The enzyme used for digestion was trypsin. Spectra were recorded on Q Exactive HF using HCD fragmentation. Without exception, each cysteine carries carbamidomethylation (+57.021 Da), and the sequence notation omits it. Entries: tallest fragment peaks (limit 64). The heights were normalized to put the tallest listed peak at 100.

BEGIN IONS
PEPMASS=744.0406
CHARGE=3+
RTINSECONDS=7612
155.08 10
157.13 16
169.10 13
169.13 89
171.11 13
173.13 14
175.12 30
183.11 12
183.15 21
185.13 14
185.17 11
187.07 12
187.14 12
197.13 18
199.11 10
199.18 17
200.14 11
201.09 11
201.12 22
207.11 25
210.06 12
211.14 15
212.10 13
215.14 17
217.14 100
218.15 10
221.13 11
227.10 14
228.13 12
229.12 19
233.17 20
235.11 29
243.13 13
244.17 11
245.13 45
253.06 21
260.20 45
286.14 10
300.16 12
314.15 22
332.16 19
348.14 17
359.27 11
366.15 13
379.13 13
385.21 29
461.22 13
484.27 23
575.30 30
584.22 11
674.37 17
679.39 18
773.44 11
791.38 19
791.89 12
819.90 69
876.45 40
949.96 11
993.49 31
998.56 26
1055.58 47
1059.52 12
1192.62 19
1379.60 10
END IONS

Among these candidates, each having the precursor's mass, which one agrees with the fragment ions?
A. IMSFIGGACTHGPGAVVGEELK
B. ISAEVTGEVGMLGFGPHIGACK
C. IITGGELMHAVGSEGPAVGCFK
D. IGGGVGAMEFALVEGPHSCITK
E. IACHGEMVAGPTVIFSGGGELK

The answer is IMSFIGGACTHGPGAVVGEELK, option A.

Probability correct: 99%
Peak assignments: int GP 155.08 | int IG 171.11 | int GE 187.07 | int SF-CO 207.11 | int GPG 212.10 | int EL-CO 215.14 | a(2) 217.14 | int IGG 228.13 | int SF 235.11 | int EL 243.13 | b(2) 245.13 | y(2) 260.20 | int VGE 286.14 | b(3)-H2O 314.15 | b(3) 332.16 | int MSF-H2O 348.14 | int MSF 366.15 | int VVGE 385.21 | b(4)-H2O 461.22 | y(5) 575.30 | y(6) 674.37 | y(7) 773.44 | y(16)++ 791.38 | y(17)++ 819.90 | y(18)++ 876.45 | y(19)++ 949.96 | y(20)++ 993.49 | y(10) 998.56 | y(11) 1055.58 | y(12) 1192.62